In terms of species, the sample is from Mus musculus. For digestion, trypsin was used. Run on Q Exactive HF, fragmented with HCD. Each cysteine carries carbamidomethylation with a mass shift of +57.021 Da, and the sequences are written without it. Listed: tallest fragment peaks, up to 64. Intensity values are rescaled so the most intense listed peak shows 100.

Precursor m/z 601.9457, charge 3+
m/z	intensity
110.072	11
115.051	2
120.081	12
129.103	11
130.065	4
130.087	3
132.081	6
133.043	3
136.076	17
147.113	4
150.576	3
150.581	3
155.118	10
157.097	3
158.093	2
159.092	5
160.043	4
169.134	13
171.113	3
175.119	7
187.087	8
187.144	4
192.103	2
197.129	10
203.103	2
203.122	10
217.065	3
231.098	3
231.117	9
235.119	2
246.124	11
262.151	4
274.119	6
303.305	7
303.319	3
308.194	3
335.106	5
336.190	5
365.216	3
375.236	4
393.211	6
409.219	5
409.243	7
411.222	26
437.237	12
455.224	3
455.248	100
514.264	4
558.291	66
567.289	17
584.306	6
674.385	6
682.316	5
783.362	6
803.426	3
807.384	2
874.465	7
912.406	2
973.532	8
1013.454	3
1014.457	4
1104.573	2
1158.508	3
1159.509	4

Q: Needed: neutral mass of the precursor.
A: 1802.815 Da, from (m/z − 1.00728) × 3.

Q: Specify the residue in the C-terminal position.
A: Arginine, written R.

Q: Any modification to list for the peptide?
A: The answer is no.

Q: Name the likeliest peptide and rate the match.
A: SWASPVYTETDGTFSR
Certainty: secure, 99%

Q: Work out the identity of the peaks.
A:
- y1, 175.119
- y2, 262.151
- y3, 409.219
- y5, 567.289
- y6, 682.316
- y7, 783.362
- y8, 912.406
- y9, 1013.454
- b2, 274.119
- y1-NH3, 158.093
- y10-H2O, 1158.508
- a2, 246.124
- immonium F, 120.081
- immonium Y, 136.076
- immonium W, 159.092
- y10-H2O 13C, 1159.509

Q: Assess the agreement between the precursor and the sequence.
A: Calculated m/z 601.9443 implies an error of +2.3 ppm.

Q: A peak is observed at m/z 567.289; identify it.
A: m/z 567.289 is identified as y5, representing the last 5 residues (GTFSR), charge 1+.

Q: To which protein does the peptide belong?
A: LIM domain only 7 (Lmo7, A0AAQ4VMV9), residues 290 to 305.